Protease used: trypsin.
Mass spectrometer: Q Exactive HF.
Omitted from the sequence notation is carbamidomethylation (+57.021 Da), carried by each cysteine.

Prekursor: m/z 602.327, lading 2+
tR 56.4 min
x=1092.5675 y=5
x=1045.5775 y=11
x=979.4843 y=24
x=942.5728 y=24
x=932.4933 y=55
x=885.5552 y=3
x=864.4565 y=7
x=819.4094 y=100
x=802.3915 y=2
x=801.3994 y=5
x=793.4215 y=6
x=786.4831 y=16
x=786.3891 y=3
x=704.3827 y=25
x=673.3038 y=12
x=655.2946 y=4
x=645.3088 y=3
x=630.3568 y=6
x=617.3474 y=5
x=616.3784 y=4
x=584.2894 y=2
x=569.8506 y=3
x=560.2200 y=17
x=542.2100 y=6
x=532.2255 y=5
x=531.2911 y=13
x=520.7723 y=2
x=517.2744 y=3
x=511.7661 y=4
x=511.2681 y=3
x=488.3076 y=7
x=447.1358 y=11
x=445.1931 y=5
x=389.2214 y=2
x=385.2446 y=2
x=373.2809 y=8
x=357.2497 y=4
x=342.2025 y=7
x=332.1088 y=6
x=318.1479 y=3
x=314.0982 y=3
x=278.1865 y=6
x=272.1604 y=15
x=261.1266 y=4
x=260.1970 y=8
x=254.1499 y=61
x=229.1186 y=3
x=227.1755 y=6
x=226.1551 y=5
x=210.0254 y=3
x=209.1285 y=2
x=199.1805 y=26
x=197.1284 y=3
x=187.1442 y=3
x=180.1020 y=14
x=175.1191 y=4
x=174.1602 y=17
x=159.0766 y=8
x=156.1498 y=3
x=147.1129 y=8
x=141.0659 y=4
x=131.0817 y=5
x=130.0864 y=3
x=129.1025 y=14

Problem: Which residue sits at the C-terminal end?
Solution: The residue is lysine (K).

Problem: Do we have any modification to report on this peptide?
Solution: Modifications to report: none.

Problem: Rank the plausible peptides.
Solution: GTLIDSEDLIK - secure

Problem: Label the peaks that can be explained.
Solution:
mz,ion
129.10,y1-H2O
130.09,y1-NH3
131.08,a2
141.07,b2-H2O
147.11,y1
159.08,b2
199.18,int LI-CO
227.18,int LI
229.12,int ID
254.15,b3-H2O
260.20,y2
272.16,b3
314.10,int DSE-H2O
332.11,int DSE
342.20,int LID
357.25,a4
373.28,y3
385.24,b4
445.19,int IDSE
447.14,int DSED
488.31,y4
617.35,y5
704.38,y6
801.40,y7-H2O
819.41,y7
932.49,y8
1045.58,y9

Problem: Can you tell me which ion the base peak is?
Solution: m/z 819.4094 is due to y7, that is, the last 7 residues (DSEDLIK), charge 1+.

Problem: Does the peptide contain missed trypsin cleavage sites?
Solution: No, none.

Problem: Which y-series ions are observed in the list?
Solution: y1, y2, y3, y4, y5, y6, y7, y8 and y9.

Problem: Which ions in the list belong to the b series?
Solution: b2, b3 and b4.